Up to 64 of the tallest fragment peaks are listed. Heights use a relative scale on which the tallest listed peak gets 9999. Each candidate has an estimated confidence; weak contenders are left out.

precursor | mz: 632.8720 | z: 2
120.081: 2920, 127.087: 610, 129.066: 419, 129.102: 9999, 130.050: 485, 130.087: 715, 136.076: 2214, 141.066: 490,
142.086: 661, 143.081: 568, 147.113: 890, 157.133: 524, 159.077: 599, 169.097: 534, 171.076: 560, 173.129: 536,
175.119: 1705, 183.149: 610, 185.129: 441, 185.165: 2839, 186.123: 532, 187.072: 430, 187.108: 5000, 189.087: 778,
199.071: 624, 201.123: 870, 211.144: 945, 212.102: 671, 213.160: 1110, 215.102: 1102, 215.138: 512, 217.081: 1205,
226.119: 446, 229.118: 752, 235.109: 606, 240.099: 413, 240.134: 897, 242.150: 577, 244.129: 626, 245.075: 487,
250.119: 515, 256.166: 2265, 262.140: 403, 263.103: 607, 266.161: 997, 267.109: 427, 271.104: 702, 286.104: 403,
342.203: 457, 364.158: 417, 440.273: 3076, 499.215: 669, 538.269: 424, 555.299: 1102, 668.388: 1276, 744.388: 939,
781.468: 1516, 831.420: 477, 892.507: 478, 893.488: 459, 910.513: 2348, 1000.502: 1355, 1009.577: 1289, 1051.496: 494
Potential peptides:
1) AAIVEIIDHKR (confidence 0.99)
PTMs: none; Explained intensity: 24%; Bonds covered: 8 of 10; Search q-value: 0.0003; Termini: one end was not made by the enzyme; Order not shown by the fragments: H9-K10
Annotation: 143.081 [b2]; 175.119 [y1]; 256.166 [b3]; 342.203 [int(IVE)]; 440.273 [y3]; 538.269 [y4-NH3]; 555.299 [y4]; 668.388 [y5]; 781.468 [y6]; 892.507 [y7-H2O]; 893.488 [y7-NH3]; 910.513 [y7]; 1009.577 [y8]

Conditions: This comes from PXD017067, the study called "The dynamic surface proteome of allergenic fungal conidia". The sample: organism: Alternaria alternata; material: resting conidia. Digest: trypsin. The measurements were made on Q Exactive.